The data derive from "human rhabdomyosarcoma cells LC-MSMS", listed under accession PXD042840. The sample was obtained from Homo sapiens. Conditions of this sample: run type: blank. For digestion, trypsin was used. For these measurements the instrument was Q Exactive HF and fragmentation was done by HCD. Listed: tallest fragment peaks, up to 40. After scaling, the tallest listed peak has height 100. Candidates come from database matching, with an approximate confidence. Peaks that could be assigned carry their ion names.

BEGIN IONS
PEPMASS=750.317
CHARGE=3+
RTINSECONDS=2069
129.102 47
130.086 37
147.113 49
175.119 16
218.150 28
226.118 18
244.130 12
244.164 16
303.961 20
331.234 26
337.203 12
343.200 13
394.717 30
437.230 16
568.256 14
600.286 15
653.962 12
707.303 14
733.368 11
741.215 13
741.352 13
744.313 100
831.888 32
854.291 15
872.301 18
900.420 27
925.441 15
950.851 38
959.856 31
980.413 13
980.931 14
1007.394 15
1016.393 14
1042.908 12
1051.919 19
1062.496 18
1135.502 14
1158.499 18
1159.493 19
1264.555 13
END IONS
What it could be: none found